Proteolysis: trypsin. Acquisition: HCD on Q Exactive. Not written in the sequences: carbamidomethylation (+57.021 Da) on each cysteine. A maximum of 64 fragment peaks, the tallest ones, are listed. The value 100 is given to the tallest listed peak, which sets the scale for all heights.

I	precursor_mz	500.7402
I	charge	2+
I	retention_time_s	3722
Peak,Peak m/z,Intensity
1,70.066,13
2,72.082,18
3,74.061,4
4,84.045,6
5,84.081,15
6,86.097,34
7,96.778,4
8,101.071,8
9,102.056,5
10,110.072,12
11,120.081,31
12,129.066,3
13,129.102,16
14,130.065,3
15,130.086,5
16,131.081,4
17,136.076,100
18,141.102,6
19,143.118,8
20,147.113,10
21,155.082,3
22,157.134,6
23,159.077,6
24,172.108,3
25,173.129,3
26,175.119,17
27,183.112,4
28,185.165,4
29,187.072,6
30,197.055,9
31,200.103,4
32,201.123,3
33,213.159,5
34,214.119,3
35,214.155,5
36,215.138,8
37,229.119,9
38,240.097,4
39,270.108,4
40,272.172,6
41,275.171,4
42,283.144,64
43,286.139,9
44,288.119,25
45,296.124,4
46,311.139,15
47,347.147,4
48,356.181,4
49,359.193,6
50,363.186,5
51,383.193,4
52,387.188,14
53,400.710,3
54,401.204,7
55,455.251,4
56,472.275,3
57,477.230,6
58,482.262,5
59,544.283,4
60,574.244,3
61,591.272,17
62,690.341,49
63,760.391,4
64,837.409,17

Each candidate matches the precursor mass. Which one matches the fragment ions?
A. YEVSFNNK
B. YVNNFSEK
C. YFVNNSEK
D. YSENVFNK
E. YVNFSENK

C, namely YFVNNSEK. Series b and y, matched ions: 2 for A, 3 for B, 7 for C, 2 for D and 3 for E.

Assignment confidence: very strong, 99%
Interpreted peaks: {"72.082": "immonium V", "84.045": "immonium E-H2O", "84.081": "immonium K-NH3", "102.056": "immonium E", "120.081": "immonium F", "129.102": "y1-H2O+", "130.086": "y1-NH3+", "136.076": "immonium Y", "147.113": "y1+", "214.119": "internal VN", "283.144": "a2+", "311.139": "b2+", "363.186": "y3+", "477.230": "y4+", "574.244": "y5-NH3+", "591.272": "y5+", "690.341": "y6+", "837.409": "y7+"}